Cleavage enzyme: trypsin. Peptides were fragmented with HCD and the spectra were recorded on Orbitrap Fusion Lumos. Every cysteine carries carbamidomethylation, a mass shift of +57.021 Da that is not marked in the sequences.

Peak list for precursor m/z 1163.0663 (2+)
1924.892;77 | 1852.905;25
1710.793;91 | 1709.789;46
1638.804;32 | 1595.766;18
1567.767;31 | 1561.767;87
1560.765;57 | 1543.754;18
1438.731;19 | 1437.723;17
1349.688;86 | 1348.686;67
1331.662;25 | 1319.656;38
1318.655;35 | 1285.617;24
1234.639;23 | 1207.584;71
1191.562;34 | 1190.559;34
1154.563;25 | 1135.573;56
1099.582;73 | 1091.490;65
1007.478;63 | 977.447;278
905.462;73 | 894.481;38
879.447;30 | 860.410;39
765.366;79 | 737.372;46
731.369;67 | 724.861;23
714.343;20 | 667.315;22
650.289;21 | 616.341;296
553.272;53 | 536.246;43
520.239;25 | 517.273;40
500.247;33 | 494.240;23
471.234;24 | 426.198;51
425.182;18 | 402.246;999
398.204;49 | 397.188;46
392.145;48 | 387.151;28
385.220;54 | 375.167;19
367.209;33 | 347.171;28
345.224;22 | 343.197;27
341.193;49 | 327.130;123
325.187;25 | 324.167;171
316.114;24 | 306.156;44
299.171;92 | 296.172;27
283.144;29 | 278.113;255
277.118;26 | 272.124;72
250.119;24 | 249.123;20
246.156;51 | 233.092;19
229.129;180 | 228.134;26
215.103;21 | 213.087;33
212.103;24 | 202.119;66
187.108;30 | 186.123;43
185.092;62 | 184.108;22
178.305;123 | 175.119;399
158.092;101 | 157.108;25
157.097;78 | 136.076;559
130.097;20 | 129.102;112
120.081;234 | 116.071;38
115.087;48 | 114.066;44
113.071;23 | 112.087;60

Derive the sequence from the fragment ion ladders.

From precursor m/z 1163.0663 and charge 2+, the neutral mass comes to 2324.118 Da.

y series read C-terminus first; origin at water plus a proton (19.018):
y1 175.119: +156.101 = R
y2 246.156: +71.037 = A
y3 345.224: +99.068 = V
y4 402.246: +57.022 = G
y5 517.273: +115.027 = D
y6 616.341: +99.068 = V
y7 731.369: +115.028 = D
y8 860.410: +129.041 = E
y9 1007.478: +147.068 = F
y10 1135.573: +128.095 = K
y11 1234.639: +99.066 = V
y12 1348.686: +114.047 = N
y14 1560.765: +212.079 = a gap consistent with D + P
Last y ion to MH+: 764.36 = a stretch that the mass alone does not identify

b-ion ladder, read starting at the N-terminus, from a single proton (1.007):
b? 278.113: +277.106 = a gap consistent with N + Y
b? 425.182: +147.069 = F
b? 765.366: +340.184 = a stretch that the mass alone does not identify
b? 977.447: +212.081 = a gap consistent with D + P
b? 1091.490: +114.043 = N
b? 1190.559: +99.069 = V
b? 1318.655: +128.096 = K
b? 1709.789: +391.134 = a stretch that the mass alone does not identify

Combined: [277.106 Da]F[340.184 Da][212.081 Da]NVKFEDVDGVAR. These steps give only the mass of each gap.

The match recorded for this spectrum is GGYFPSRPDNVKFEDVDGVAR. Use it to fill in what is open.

GGY weighs 277.106, for the gap of 277.106.
PSR weighs 340.186, for the gap of 340.184.
PD weighs 212.080, for the gap of 212.081.
Peptide mass: 2324.119 Da (calculated).

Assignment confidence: firm
Marked peaks: imm(R-NH3) at 112.087, imm(F) at 120.081, internal GV-CO at 129.102, imm(Y) at 136.076, internal GV at 157.097, y(1)-H2O at 157.108, y(1)-NH3 at 158.092, y(1) at 175.119, internal PS at 185.092, internal DV-CO at 187.108, internal PD at 213.087, internal DV at 215.103, internal GVA at 228.134, y(2)-NH3 at 229.129, y(2) at 246.156, internal FE-CO at 249.123, a(3) at 250.119, internal VDG at 272.124, internal FE at 277.118, b(3) at 278.113, internal PDN at 327.130, internal PSR at 341.193, y(3) at 345.224, y(4)-NH3 at 385.220, internal DVDG at 387.151, internal FED at 392.145, a(4) at 397.188, y(4) at 402.246, b(4) at 425.182, internal PDNV at 426.198, y(5)-NH3 at 500.247, y(5) at 517.273, internal KFED at 520.239, internal PSRPD at 553.272, y(6) at 616.341, internal PSRPDN at 667.315, y(7)-NH3 at 714.343, y(7) at 731.369, a(7) at 737.372, b(7) at 765.366, y(8) at 860.410, b(9) at 977.447, y(9) at 1007.478, b(10) at 1091.490, y(10) at 1135.573, prec-NH3++ at 1154.563, b(11) at 1190.559, b(11) M+1 at 1191.562, y(11) at 1234.639, b(12) at 1318.655, b(12) M+1 at 1319.656, y(12)-NH3 at 1331.662, y(12) at 1348.686, y(12) M+1 at 1349.688, y(14) at 1560.765, y(14) M+1 at 1561.767, b(15) at 1709.789, b(15) M+1 at 1710.793